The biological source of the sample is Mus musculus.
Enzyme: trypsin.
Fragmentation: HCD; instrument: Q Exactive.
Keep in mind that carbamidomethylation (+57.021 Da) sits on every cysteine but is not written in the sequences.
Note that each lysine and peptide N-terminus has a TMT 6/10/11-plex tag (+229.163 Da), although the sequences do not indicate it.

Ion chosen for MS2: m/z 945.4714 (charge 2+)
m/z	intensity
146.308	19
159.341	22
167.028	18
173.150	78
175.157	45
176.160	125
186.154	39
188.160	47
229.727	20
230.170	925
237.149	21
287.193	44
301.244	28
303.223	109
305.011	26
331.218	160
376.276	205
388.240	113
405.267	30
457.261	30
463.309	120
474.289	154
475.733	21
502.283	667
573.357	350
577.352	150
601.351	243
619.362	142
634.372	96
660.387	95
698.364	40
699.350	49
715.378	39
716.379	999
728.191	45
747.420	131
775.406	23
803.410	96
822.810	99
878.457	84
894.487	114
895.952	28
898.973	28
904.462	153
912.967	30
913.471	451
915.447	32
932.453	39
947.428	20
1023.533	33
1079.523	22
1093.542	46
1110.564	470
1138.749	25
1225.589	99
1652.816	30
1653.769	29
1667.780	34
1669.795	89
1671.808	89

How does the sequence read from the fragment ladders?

In neutral form, the 2+ precursor at m/z 945.4714 has a mass of 1888.928 Da.

Reading the y ions from the C-terminus, with water plus a proton (19.018) as the start:
y1 376.276: +357.258 = K(+229.16)
y2 463.309: +87.033 = S
y3 577.352: +114.043 = N
Going from the last y ion to the whole peptide (MH+): 1312.58 = a gap, not read here

b series, N-terminal end first, starting from the mass of a proton (1.007):
b1 331.218: +330.211 = T with the terminal +229.16
b2 388.240: +57.022 = G
b3 502.283: +114.043 = N
b4 601.351: +99.068 = V
b5 716.379: +115.028 = possibly D
b6 803.410: +87.031 = S
b7 932.453: +129.043 = E
b8 1079.523: +147.070 = F

b 1079.523 plus y 577.352 differs from the neutral mass plus two protons by 234.07 = possibly M(+15.99) + S

What the steps support is TGNV[115.028 Da]SEF[234.07 Da]NSK; they leave the rest open.

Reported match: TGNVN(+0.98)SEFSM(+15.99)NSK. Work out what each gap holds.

115.028 = N(+0.98) (calculated 115.027)
234.07 = SM(+15.99) (calculated 234.067)
Peptide mass: 1888.924 Da (calculated).

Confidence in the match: 0.99
Explained peaks:
tag ion 230.170
a1+ 303.223
b1+ 331.218
y1+ 376.276
b2+ 388.240
y2+ 463.309
a3+ 474.289
b3+ 502.283
a4+ 573.357
y3+ 577.352
b4+ 601.351
y4-CH4SO+ 660.387
b5-H2O+ 698.364
b5-NH3+ 699.350
b5+ 716.379
y5-CH4SO+ 747.420
b6+ 803.410
y6-CH4SO+ 894.487
a7+ 904.462
parent-CH4SO++ 913.471
b7+ 932.453
y7-CH4SO+ 1023.533
b8+ 1079.523
y8-CH4SO+ 1110.564
y9-CH4SO+ 1225.589